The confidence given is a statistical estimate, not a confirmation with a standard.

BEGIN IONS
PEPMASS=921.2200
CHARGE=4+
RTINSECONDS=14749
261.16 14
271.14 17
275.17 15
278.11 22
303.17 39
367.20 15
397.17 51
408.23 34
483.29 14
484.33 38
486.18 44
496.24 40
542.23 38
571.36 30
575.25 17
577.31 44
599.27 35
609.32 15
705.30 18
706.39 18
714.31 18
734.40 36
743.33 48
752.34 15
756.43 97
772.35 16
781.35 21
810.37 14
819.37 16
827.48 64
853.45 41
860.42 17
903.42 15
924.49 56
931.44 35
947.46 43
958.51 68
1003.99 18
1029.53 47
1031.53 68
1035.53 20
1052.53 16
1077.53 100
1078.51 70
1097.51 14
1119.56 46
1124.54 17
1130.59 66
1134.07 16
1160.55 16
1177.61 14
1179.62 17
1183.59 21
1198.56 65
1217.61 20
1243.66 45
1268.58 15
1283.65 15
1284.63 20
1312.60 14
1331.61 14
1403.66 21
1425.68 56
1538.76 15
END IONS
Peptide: AQAALQAVN(deam)SVQSGNLALAASAAAVDAGMAMAGQSPVLR, probability 0.20; or AQAALQAVNSVQSGN(deam)LALAASAAAVDAGMAMAGQSPVLR, probability 0.15; or AQAALQAVNSVQ(deam)SGNLALAASAAAVDAGMAMAGQSPVLR, probability 0.10; or AQAALQ(deam)AVNSVQSGNLALAASAAAVDAGMAMAGQSPVLR, probability 0.05; or something unlisted, probability 0.50
The fragments leave the site open.
Neutral mass: 3680.851 Da
Identified fragments (top candidate):
484.33 → y4
571.36 → y5
756.43 → y7
827.48 → y8
958.51 → y9
1217.61 → y12
1029.53 → y22^2
271.14 → b3

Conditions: The sample was taken from Homo sapiens. Conditions of this sample: strain: OVISE; material: cultured cells; genotype: ARID1A mutant with tet-inducible wild-type ARID1A; treatment: doxycycline (ARID1A induction); dose: 1 µg/ml; time: 96 h; medium: RPMI 1640 with 10% fetal calf serum. enzyme=trypsin. Ion dissociation was performed by HCD.